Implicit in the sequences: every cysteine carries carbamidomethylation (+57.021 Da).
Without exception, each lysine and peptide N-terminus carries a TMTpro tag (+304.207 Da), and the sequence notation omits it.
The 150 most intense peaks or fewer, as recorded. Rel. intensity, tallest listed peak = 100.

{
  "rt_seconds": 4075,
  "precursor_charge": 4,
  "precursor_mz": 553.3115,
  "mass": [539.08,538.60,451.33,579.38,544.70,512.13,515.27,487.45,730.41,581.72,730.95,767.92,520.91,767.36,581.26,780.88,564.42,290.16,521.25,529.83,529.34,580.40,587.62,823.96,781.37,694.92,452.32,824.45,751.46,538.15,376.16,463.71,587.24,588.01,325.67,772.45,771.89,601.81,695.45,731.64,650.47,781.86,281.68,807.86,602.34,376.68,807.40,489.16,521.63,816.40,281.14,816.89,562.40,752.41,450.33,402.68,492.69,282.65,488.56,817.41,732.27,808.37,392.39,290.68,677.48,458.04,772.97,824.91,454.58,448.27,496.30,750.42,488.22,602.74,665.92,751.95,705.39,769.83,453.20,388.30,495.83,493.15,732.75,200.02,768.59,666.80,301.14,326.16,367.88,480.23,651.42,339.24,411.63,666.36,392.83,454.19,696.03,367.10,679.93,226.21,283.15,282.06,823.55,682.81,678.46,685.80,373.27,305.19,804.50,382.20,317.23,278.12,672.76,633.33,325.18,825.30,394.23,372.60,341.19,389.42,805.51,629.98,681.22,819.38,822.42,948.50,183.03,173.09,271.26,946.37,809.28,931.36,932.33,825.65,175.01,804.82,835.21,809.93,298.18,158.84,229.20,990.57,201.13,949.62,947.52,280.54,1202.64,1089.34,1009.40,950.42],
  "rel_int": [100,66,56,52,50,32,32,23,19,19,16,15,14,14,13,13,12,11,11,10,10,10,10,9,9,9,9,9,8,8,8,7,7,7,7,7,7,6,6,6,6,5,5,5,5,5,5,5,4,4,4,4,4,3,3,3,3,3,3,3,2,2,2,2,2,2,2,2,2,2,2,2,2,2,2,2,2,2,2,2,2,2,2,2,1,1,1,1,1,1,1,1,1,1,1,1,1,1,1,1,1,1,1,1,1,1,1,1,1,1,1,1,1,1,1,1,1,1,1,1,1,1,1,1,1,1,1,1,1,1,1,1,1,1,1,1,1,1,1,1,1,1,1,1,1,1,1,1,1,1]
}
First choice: IHVEYQQWATAQK (near certain)
PTMs: only the fixed ones
Elemental formula: C89[13C]14H158N22[15N]4O27
Theoretical neutral mass: 2209.2141 Da
Intensity explained: 24%
Bond coverage: 7 of 12
Source protein: Sugar ABC transporter, sugar-binding protein (KY5_1999c, A0A291Q6B2)
Protein positions: 72-84
Annotated peaks:
y1	451.33
y2	579.38
b9++	730.41
b10++	780.88
y2++	290.16
y2 iso1	580.40
b8++	694.92
y1 iso1	452.32
y4	751.46
y3++	325.67
b7++	601.81
y3	650.47
b11++	816.40
y2-NH3	562.40
b4++	392.39
y3 iso1	651.42

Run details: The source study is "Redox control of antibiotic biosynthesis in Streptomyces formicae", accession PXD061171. Species sampled: Streptomyces formicae. Sample conditions: material: whole-cell biomass; medium: SFM agar; time: 5 days growth. Protein digestion was performed with trypsin. These are CID spectra acquired on Orbitrap Eclipse. Fragment tolerance: 0.5 m/z.